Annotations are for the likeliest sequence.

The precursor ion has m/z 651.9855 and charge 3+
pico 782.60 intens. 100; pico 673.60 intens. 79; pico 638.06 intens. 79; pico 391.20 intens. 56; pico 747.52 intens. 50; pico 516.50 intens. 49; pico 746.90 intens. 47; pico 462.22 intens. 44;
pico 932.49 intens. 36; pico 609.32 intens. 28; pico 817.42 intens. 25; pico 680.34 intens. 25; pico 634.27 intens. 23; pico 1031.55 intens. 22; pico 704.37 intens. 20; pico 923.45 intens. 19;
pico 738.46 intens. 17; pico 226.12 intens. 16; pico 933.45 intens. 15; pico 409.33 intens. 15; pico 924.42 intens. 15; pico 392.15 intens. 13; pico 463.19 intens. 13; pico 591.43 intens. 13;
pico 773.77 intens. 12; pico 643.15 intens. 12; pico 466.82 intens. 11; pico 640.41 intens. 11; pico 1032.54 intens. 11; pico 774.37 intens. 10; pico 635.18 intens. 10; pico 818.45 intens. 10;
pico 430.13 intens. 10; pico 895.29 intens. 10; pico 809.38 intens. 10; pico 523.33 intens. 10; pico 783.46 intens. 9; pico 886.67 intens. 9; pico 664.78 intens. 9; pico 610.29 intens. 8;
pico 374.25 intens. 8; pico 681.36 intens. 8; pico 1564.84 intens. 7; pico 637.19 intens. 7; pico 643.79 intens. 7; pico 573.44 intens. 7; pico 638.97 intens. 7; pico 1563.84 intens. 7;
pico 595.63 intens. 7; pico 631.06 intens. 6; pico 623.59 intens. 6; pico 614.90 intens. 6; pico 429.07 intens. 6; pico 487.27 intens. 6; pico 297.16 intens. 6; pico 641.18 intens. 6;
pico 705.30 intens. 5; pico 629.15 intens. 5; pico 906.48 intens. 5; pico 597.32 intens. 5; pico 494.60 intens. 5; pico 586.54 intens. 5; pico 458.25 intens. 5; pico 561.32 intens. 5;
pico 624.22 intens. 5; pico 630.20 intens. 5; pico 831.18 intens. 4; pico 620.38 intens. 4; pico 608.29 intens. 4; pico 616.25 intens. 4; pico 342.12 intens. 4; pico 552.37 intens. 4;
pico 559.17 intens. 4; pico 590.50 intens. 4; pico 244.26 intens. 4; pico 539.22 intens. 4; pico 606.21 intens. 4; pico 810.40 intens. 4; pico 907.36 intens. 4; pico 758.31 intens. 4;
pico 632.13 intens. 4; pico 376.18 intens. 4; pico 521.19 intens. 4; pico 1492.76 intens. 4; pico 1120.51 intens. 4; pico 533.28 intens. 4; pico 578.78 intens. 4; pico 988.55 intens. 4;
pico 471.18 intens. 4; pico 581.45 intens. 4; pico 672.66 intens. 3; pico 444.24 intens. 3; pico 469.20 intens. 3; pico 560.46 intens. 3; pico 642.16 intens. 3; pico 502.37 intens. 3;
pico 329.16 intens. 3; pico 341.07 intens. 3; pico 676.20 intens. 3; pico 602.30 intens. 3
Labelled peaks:
391.20,y3
392.15,y3 iso1
409.33,b5++
444.24,y4-H2O
458.25,b2-H2O
462.22,y4
463.19,y4 iso1
466.82,b6++
516.50,b7++
591.43,b3 or y5-H2O
609.32,y5
610.29,y5 iso1
638.06,b9++
673.60,b10++
680.34,y6
681.36,y6 iso1
704.37,b4
705.30,b4 iso1
746.90,b11++
782.60,b12++
809.38,y7
810.40,y7 iso1
817.42,b5
818.45,b5 iso1
895.29,b14++
923.45,y8
932.49,b6
933.45,b6 iso1
1031.55,b7
1032.54,b7 iso1
1120.51,y10-NH3
1492.76,b11
1563.84,b12
1564.84,b12 iso1
Plausible peptides: {"(+229.16)-DMDLIDVNEAFAPQF": "99%"}
Mods: a TMT 6/10/11-plex tag on the N-terminus
Chemical formula: C85[13C]4H133N18[15N]O28S
Explained intensity: 64%
Backbone bonds with an ion: 10 of 14
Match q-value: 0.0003
Protein match: 3-ketoacyl-CoA thiolase, mitochondrial (Acaa2, P13437)
Location: 313-327
Neutral mass: 1952.935 Da
Cleavage: one end was not made by the enzyme

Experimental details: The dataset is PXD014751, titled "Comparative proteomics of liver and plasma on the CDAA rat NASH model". The sample is from Rattus norvegicus. Conditions of this sample: strain: Han Wistar (RjHan:WI); time: 12 weeks on diet; diet: CDAA and CSAA animals mixed in one TMT plex. Digestion enzyme: trypsin. Precursors were fragmented using CID; instrument: Orbitrap Fusion Lumos. Fragment tolerance: 0.5 m/z.